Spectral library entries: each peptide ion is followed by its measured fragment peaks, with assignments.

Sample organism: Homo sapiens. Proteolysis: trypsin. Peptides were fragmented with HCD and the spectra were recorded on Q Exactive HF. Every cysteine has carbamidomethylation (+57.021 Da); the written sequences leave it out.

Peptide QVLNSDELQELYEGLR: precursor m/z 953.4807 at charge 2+
120.08, 8
129.07, 5
129.10, 5
136.08, 8 <Y immonium>
155.12, 9
175.12, 24 <y1>
182.13, 25
183.11, 45
200.14, 100 <a2>
202.08, 10 <internal-NS>
210.12, 25 <b2-H2O>
211.11, 11 <b2-NH3>
228.13, 77 <b2>
315.17, 4 <internal-LNS>
317.11, 4 <internal-NSD>
323.21, 13 <b3-H2O>
324.19, 11 <b3-NH3>
332.11, 4 <internal-SDE>
341.22, 16 <b3>
345.22, 32 <y3>
393.21, 7
413.17, 5
430.19, 4 <internal-LNSD>
437.25, 6 <b4-H2O>
438.23, 6 <b4-NH3>
446.15, 6 <internal-NSDE>
474.27, 18 <y4>
525.27, 9 <b5-NH3>
542.21, 4
559.24, 5
572.22, 4
637.33, 34 <y5>
639.31, 5 <b6-H2O>
640.30, 4 <b6-NH3>
643.26, 6
698.38, 4
750.41, 31 <y6>
769.34, 5 <b7-NH3>
787.86, 4
788.36, 7
861.45, 4 <y7-H2O>
879.46, 38 <y7>
881.45, 5
889.44, 5
922.45, 4
930.96, 4
931.47, 8
935.97, 8
944.48, 31 <precursor-H2O 2+>
990.49, 7 <y8-NH3>
1007.52, 49 <y8>
1095.56, 5
1120.60, 36 <y9>
1139.54, 4
1231.63, 6 <y10-H2O>
1249.64, 29 <y10>
1364.67, 30 <y11>
1451.70, 41 <y12>
1548.73, 11 <y13-NH3>
1565.75, 51 <y13>
1576.72, 4
1661.81, 8 <y14-NH3>
1678.83, 56 <y14>
1689.80, 4
ID confidence: confident, 99%